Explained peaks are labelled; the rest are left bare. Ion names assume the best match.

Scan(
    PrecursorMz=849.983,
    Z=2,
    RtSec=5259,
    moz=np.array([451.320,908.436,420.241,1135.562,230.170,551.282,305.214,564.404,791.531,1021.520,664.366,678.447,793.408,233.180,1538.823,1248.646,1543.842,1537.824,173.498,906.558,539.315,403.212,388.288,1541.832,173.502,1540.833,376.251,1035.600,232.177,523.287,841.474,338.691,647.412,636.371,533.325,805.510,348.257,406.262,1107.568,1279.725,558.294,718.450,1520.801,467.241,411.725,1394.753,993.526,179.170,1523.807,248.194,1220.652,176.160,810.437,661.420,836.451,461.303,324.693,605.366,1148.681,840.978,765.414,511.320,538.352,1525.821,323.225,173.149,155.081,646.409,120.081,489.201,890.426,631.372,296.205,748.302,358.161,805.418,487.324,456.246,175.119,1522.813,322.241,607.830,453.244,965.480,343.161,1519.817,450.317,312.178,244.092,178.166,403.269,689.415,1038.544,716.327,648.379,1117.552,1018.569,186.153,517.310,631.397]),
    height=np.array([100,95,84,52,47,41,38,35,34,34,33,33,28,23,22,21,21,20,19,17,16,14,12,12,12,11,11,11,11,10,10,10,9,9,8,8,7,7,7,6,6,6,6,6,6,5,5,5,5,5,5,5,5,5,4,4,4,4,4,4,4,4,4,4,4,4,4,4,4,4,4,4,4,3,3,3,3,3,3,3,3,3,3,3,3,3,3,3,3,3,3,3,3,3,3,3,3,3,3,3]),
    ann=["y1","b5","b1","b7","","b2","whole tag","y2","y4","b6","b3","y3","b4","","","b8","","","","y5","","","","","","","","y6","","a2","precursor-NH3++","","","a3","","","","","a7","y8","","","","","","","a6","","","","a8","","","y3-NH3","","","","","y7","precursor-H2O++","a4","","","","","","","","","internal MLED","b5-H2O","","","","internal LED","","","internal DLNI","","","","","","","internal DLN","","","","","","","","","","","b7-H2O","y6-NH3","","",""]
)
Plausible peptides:
  [TMTpro]-DMLEDLNIK[TMTpro] (99%)
Modified residues: a TMTpro tag on the N-terminus and a TMTpro tag on K9
Molecular formula: C62[13C]14H129N13[15N]4O23S
Theoretical neutral mass: 1697.9519 Da
Bond coverage: 8 of 8
Source protein: Corticosteroid-binding globulin (Serpina6, P31211)

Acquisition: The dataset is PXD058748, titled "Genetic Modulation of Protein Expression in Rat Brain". This one is from Rattus norvegicus. Recorded for this sample: material: whole brain. The protein sample was treated with trypsin for digestion. Spectra were recorded on Orbitrap Fusion using HCD fragmentation.